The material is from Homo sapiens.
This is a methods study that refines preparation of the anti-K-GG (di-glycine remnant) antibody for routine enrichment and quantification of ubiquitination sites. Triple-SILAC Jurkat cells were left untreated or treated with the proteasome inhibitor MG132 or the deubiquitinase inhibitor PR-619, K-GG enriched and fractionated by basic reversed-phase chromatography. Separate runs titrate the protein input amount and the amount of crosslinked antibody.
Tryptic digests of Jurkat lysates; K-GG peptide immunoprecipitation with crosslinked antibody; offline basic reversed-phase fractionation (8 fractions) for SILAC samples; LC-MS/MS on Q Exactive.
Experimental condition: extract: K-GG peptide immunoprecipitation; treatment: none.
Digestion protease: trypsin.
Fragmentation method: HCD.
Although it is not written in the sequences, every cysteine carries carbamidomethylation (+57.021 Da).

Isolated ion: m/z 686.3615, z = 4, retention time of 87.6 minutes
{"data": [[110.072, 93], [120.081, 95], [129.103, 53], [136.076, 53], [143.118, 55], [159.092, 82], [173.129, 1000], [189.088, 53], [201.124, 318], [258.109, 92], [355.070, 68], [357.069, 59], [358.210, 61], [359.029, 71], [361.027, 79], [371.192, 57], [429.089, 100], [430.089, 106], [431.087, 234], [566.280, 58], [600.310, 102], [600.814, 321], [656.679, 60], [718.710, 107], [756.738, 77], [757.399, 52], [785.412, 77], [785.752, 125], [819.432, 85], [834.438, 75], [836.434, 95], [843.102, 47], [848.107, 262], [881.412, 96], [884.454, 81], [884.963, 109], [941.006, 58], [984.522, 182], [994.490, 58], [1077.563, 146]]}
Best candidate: SLSTSLWSLTHLTALHLNDNYLSR (confidence 90%)
PTMs: none | Formula: C122H192N34O38 | Calculated mass: 2741.4137 Da | Precursor mass error: +1.2 ppm | Cleavages seen: 9 of 23
Peak assignments:
- 881.412: y7
- 994.490: y8
- 566.280: y9^2
- 884.454: y15^2
- 941.006: y16^2
- 984.522: y17^2
- 656.679: y17^3
- 1077.563: y18^2
- 718.710: y18^3
- 785.412: y20^3
- 848.107: y22^3
- 201.124: b2
- 358.210: y3-NH3
- 371.192: b4-H2O
- 757.399: b7-H2O
- 173.129: a2
- 189.088: ST internal
- 110.072: Imm-H
- 136.076: Imm-Y
- 159.092: Imm-W
- 785.752: y20^3+i
- 884.963: y15^2+i